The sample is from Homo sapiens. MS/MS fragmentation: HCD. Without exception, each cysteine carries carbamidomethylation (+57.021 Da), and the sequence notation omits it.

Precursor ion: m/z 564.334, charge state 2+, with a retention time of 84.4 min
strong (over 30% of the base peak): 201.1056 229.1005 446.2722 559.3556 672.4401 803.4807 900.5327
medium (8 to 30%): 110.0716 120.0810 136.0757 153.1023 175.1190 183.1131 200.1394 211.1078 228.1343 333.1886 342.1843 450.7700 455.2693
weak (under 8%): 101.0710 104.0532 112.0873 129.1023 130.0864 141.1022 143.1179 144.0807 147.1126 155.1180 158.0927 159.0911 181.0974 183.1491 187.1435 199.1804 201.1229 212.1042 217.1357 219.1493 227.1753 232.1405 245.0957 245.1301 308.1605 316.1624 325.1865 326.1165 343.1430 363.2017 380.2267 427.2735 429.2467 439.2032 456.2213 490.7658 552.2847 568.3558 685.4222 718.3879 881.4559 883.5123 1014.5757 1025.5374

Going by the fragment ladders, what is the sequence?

At charge 2+, a precursor m/z of 564.334 gives a neutral mass of 1126.653 Da.

From the C-terminus, the y series, with water plus one proton (19.018) as its origin:
y1 175.1190: +156.1012 = R
y2 232.1405: +57.0215 = G
y3 333.1886: +101.0481 = T
y4 446.2722: +113.0836 = L/I
y5 559.3556: +113.0834 = L/I
y6 672.4401: +113.0845 = L/I
y7 803.4807: +131.0406 = M
y8 900.5327: +97.0520 = P
y9 1014.5757: +114.0430 = N
The gap from the last y ion to the whole peptide (MH+) is 113.09, which corresponds to L/I

b series (read from the N-terminus; start 1.007, a proton):
b2 228.1343: +227.1270 = a mass that would fit A + R, or L/I + N, or Q + V
b3 325.1865: +97.0522 = P

matched_peptide = INPMLLLTGR; calculated_mass = 1126.653 Da. Note that the steps do not separate L from I.

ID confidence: near certain
Assignments: 175.1190 y(1), 232.1405 y(2), 333.1886 y(3), 446.2722 y(4), 559.3556 y(5), 672.4401 y(6), 803.4807 y(7), 900.5327 y(8), 450.7700 y(8)²⁺, 1014.5757 y(9), 228.1343 b(2), 325.1865 b(3), 158.0927 y(1)-NH3, 316.1624 y(3)-NH3, 429.2467 y(4)-NH3, 883.5123 y(8)-NH3, 211.1078 b(2)-NH3, 308.1605 b(3)-NH3, 439.2032 b(4)-NH3, 552.2847 b(5)-NH3, 200.1394 a(2), 199.1804 internal LL-CO, 201.1056 internal PM-CO, 212.1042 internal NP, 217.1357 internal ML-CO, 227.1753 internal LL, 229.1005 internal PM, 245.1301 internal ML, 342.1843 internal PML, 343.1430 internal NPM, 455.2693 internal PMLL, 568.3558 internal PMLLL, 104.0532 imm(M), 112.0873 imm(R-NH3)